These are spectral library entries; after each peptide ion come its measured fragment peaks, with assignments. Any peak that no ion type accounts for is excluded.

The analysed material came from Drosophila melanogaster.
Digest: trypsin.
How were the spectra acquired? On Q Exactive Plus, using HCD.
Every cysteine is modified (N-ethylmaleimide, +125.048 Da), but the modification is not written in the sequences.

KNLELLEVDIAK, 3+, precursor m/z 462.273
102.055|111 "immonium E"
129.103|999 "y1-H2O"
130.087|150 "y1-NH3"
147.113|262 "y1"
200.139|31 "y2-H2O"
201.123|99 "y2-NH3"
218.150|139 "y2"
331.234|64 "y3"
344.146|39 "EVD internal"
446.261|95 "y4"
467.262|49 "b4-H2O"
485.272|102 "b4"
545.330|156 "y5"
580.346|40 "b5-H2O"
581.329|36 "b5-NH3"
598.356|335 "b5"
656.360|49 "y6-H2O"
674.373|229 "y6"
711.442|51 "b6"
787.456|74 "y7"
840.479|39 "b7"
Probability correct: 0.99

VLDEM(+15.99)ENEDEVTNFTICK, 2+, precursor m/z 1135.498
185.165|236 "a2"
213.160|179 "b2"
245.077|97 "DE internal"
259.075|105 "EM(+15.99)-H2O internal"
277.086|151 "EM(+15.99) internal"
328.187|220 "b3"
357.159|102 "y2-H2O"
374.103|59 "DEM(+15.99)-H2O internal"
375.170|999 "y2"
391.129|59 "M(+15.99)EN internal"
392.112|213 "DEM(+15.99) internal"
457.230|157 "b4"
488.254|351 "y3"
505.198|106 "LDEM(+15.99) internal"
521.155|71 "DEM(+15.99)E internal"
540.267|60 "b5-CH4SO"
586.255|54 "b5-H2O"
589.302|669 "y4"
604.267|93 "b5"
669.311|65 "b6-CH4SO"
733.307|96 "b6"
736.370|266 "y5"
847.350|71 "b7"
850.413|438 "y6"
912.397|55 "b8-CH4SO"
951.461|846 "y7"
959.367|60 "b8-NH3"
976.396|127 "b8"
1050.530|342 "y8"
1091.424|107 "b9"
1103.498|175 "precursor-CH4SO++"
1126.492|96 "precursor-H2O++"
1179.569|273 "y9"
1220.462|111 "b10"
1294.599|507 "y10"
1319.538|62 "b11"
1405.630|57 "y11-H2O"
1423.642|351 "y11"
1520.658|84 "y12-NH3"
1537.688|434 "y12"
1648.723|75 "y13-H2O"
1649.713|103 "y13-NH3"
1666.728|415 "y13"
1681.698|64 "b14"
1749.770|96 "y14-CH4SO"
1813.763|167 "y14"
2057.832|81 "y16"
Probability correct: 0.99

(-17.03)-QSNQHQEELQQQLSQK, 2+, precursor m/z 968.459
147.113|182 "y1"
362.203|414 "y3"
475.288|356 "y4"
578.231|225 "b5"
603.344|201 "y5"
706.291|510 "b6"
731.404|281 "y6"
748.381|564 "y12++"
835.333|304 "b7"
859.466|253 "y7"
959.457|288 "precursor-H2O++"
959.949|999 "precursor-NH3++"
964.371|282 "b8"
1230.638|335 "y10"
1333.582|307 "b11"
1461.645|242 "b12"
1574.728|222 "b13"
Probability correct: 0.99

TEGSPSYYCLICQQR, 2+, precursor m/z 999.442
167.082|94 "SP-H2O internal"
175.119|482 "y1"
185.092|214 "SP internal"
203.103|378 "a2"
231.098|574 "b2"
288.119|172 "b3"
303.178|122 "y2"
348.156|123 "PSY internal"
357.140|135 "b4-H2O"
375.151|213 "b4"
511.220|88 "PSYY internal"
659.293|601 "y4"
704.288|93 "b7-H2O"
772.381|342 "y5"
812.368|794 "y11++"
885.459|239 "y6"
1113.514|594 "y7"
1276.583|854 "y8"
1439.646|343 "y9"
1526.679|321 "y10"
1623.733|999 "y11"
1767.787|188 "y13"
Probability correct: 0.99

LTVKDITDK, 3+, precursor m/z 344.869
72.082|139 "immonium V"
74.061|52 "y1++"
84.081|223 "immonium K-NH3"
86.097|999 "immonium L/I"
101.108|14 "immonium K"
129.102|405 "y1-H2O"
130.086|85 "y1-NH3"
147.113|125 "y1"
173.129|341 "TV-CO internal"
183.113|27 "TV-H2O internal"
187.144|74 "a2"
197.129|35 "b2-H2O"
201.124|95 "TV internal"
215.139|65 "b2"
228.171|20 "VK internal"
229.119|14 "DI internal"
244.129|19 "y2-H2O"
262.140|55 "y2"
351.687|42 "y6-NH3++"
360.200|90 "y6++"
363.187|69 "y3"
409.735|116 "y7++"
444.246|18 "TVKD internal"
451.252|27 "y8-H2O++"
460.259|245 "y8++"
476.272|49 "y4"
557.330|16 "b5"
573.287|40 "y5-H2O"
591.299|165 "y5"
701.382|28 "y6-H2O"
719.394|209 "y6"
Probability correct: 0.99